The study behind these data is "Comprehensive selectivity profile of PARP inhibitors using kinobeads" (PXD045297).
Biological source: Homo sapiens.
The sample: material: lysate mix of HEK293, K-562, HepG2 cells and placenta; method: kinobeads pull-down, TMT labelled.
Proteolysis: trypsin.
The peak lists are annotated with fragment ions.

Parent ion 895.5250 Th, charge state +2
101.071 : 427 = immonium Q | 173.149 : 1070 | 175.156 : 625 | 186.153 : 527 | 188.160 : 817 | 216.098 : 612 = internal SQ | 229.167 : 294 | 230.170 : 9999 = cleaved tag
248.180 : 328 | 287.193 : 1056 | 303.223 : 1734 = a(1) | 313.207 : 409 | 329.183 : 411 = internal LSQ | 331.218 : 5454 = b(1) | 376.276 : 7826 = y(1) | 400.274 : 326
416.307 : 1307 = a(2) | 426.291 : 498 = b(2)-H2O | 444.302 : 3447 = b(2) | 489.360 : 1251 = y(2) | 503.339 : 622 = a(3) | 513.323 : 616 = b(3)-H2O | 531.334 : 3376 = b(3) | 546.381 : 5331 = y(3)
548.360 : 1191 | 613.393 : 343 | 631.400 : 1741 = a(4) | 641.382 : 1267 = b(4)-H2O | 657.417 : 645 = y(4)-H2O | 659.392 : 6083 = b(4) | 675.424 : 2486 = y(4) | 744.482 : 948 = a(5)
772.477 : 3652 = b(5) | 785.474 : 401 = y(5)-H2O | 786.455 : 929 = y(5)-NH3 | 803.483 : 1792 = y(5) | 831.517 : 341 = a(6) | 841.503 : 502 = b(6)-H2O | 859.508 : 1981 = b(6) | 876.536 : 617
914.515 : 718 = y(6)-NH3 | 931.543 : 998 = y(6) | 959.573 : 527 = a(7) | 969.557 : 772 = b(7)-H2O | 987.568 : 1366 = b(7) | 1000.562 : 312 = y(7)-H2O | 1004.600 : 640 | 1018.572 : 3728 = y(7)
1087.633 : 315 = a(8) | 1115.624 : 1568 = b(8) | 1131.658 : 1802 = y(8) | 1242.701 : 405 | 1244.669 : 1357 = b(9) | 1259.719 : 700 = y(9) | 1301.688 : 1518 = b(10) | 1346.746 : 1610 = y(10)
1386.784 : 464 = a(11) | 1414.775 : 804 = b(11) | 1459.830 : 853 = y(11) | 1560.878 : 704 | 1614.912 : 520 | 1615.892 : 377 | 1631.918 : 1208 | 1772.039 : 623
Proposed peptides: {"[+229.1629]-TLSQLSQQEGIK[+229.1629]": "confident"}
Modifications: a TMT 6/10/11-plex tag on the N-terminus and a TMT 6/10/11-plex tag on K12; Chemical formula: C72[13C]8H138N18[15N]2O25; Calculated mass: 1789.0351 Da; Explained intensity: 88%; Cleavages seen: 11 of 11; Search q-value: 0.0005; Taxon: Homo sapiens; Observed mass: 1789.035 Da